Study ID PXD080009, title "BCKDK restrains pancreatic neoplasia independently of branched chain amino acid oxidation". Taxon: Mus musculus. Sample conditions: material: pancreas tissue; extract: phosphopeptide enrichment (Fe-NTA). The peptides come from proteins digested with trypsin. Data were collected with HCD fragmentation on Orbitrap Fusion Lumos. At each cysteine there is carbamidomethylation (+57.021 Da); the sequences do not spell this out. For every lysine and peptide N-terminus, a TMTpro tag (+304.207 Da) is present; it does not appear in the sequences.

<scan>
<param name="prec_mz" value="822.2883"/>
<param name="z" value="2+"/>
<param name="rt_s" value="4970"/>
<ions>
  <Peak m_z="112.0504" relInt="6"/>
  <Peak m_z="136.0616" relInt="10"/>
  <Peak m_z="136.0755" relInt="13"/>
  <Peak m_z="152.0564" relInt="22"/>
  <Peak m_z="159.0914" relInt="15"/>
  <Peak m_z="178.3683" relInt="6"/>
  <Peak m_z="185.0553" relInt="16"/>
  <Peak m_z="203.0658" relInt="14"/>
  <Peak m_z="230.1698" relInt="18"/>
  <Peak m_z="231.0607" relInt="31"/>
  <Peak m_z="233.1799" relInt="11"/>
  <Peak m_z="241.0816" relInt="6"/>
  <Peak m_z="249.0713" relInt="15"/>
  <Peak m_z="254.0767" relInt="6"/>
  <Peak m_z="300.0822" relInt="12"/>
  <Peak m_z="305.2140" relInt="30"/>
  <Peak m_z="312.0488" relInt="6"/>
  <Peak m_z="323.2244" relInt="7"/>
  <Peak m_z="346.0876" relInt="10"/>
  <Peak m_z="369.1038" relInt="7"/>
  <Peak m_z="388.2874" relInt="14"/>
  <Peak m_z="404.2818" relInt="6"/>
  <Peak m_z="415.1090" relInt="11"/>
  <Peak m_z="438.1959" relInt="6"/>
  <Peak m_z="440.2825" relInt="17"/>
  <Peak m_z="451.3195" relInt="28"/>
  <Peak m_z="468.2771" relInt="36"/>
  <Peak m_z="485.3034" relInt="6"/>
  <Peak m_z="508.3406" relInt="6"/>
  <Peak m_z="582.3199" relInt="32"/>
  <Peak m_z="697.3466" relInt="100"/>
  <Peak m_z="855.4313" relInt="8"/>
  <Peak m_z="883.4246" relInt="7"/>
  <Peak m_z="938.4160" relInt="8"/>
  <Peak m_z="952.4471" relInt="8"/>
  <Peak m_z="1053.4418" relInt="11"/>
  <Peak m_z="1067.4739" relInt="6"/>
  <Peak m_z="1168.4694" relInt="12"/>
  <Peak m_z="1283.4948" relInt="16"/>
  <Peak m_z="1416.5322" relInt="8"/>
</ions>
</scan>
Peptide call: YNDWS(ph)DDDDD
Chance of being right: 99%
Competing matches: none in contention
Elemental formula: C59[13C]7H88N13[15N]2O32P | Error: -0.8 ppm | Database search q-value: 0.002 | Protein match: Armadillo repeat-containing X-linked protein 3 (Armcx3, Q8BHS6) | Measured neutral mass: 1642.562 Da | Termini: one end was not made by the enzyme
Fragment matches: 136.0755 -> Imm-Y, 159.0914 -> Imm-W, 231.0607 -> y2-H2O, 249.0713 -> y2, 305.2140 -> intact tag, 346.0876 -> y3-H2O, 440.2825 -> a1, 468.2771 -> b1, 582.3199 -> b2, 697.3466 -> b3, 855.4313 -> a4, 883.4246 -> b4, 952.4471 -> b5-H3PO4, 1067.4739 -> b6-H3PO4